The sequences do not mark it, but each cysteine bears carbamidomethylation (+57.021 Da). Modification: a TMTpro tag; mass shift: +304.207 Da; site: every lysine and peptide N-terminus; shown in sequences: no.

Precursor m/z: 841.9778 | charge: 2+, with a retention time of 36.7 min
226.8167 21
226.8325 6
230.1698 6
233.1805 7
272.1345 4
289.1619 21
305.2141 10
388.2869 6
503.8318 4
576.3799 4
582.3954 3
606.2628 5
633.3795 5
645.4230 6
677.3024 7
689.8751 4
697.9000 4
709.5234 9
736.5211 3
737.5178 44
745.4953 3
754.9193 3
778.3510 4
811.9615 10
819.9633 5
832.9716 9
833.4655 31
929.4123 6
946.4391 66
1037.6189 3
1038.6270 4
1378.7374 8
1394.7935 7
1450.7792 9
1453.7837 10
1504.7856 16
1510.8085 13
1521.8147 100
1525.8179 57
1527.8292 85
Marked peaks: y2 +NR = 289.16, y5 +GME = 606.26, y6 +A = 677.30, y7 +T = 778.35, y9 +PA = 946.44, b1 +K = 737.52, b7++ = 633.38, b8 +E = 1394.79, b8++ = 697.90, b9++ +N = 754.92, y2-NH3 = 272.13, y9-NH3 = 929.41, a1 = 709.52, parent-H2O++ = 832.97, parent-NH3++ = 833.47, whole tag = 305.21
Best hit: KPATAGMENR
Est. probability: 99%
Molecular formula: C59[13C]14H125N17[15N]4O21S
Mass error: -1.2 ppm
Matched intensity: 38%
Cleavages seen: 7 of 9
Observed mass: 1681.941 Da
Residues the ladder does not order: P2-A3, G6-M7

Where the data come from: Digestion of the proteins employed trypsin. Data were collected on Orbitrap Fusion Lumos.